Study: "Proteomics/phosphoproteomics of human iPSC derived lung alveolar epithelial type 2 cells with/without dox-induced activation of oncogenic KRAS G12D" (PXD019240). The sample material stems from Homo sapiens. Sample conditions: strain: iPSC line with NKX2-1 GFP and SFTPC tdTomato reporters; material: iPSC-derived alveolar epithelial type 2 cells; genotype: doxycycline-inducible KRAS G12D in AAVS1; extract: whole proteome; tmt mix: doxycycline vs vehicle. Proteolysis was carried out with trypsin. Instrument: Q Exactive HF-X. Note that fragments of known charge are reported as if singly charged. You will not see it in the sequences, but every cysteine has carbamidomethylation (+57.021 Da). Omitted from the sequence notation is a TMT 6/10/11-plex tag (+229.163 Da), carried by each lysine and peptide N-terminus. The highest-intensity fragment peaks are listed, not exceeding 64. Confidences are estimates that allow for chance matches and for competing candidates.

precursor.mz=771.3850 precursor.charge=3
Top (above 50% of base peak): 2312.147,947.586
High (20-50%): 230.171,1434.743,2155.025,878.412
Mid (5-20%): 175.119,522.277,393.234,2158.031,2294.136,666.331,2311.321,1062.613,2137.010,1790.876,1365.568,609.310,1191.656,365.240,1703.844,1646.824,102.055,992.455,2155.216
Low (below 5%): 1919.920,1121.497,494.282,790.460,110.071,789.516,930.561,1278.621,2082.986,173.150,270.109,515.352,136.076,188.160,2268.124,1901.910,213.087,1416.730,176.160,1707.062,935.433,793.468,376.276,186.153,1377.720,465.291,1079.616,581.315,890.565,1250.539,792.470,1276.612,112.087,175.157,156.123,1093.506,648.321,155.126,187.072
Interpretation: YESGPDGGEEDGTGSLKR, firm
Mods: only the fixed ones
Chemical formula: C91[13C]8H156N24[15N]2O37
Precursor mass error: -0.1 ppm
Explained intensity: 79%
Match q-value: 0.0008
Marked peaks:
2312.147,precursor+
947.586,y7+
230.171,cleaved tag
1434.743,y12+
878.412,b6+
175.119,y1+
522.277,b2+
393.234,b1+
666.331,b4+
1062.613,y8+
1790.876,y16+
1365.568,b11+
609.310,b3+
1191.656,y9+
365.240,a1+
1703.844,y15+
1646.824,y14+
102.055,Imm-E
992.455,b8+
1919.920,y17+
1121.497,b9+
494.282,a2+
789.516,y5+
930.561,y7-NH3+
270.109,internal-GPD
515.352,y2-NH3+
136.076,Imm-Y
1901.910,y17-H2O+
213.087,internal-PD
1416.730,y12-H2O+
935.433,b7+
1377.720,y11+
465.291,y7-H2O++
581.315,a3+
890.565,y6+
1250.539,b10+
112.087,Imm-R-NH3
1093.506,a9+
648.321,b4-H2O+
187.072,internal-GE